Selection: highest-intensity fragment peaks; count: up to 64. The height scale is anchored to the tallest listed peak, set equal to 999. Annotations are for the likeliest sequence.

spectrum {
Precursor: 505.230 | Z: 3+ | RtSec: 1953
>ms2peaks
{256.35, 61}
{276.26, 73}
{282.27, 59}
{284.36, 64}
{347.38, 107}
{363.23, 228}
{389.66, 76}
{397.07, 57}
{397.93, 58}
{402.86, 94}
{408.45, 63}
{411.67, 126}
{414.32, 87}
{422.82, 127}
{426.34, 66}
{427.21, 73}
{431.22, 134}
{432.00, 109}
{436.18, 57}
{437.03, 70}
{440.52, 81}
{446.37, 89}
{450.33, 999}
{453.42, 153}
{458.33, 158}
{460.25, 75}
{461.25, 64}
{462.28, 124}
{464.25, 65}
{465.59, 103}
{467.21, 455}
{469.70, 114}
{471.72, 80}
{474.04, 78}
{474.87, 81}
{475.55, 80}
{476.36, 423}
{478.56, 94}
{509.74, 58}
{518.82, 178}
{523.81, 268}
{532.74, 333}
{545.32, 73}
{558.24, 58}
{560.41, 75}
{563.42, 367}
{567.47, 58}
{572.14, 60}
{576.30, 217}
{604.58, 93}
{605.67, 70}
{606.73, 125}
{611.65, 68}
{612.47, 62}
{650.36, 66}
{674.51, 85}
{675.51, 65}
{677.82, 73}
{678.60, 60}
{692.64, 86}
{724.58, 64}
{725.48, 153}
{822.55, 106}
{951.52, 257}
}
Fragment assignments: 276.26 = y2, 363.23 = y3, 450.33 = y4, 563.42 = y5, 282.27 = y5^2, 414.32 = y10^3, 822.55 = b6, 411.67 = b6^2, 951.52 = b7, 476.36 = b7^2, 532.74 = b8^2, 576.30 = b9^2, 402.86 = b6-H2O^2, 467.21 = b7-H2O^2, 523.81 = b8-H2O^2
Proposed sequence: C(+57.02)LHFYTELSSTR (99%)
Chemical formula: C66H100N18O21S | Calculated monoisotopic mass: 1512.7031 Da | Explained intensity: 49% | Cleavages seen: 6 of 11 | Precursor neutral mass: 1512.668 Da | Residues the ladder does not order: C1-L2, H3-T6, T11-R12

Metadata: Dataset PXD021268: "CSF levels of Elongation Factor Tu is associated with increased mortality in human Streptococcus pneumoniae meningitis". Origin (species): Homo sapiens. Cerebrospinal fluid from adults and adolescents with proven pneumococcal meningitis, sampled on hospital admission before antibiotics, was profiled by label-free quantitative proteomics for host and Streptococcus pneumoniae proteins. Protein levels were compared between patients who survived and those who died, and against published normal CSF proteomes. Protease for the digest: trypsin. Setup: LTQ Orbitrap, CID. Fragments were measured at unit resolution, so match them within 0.5 m/z.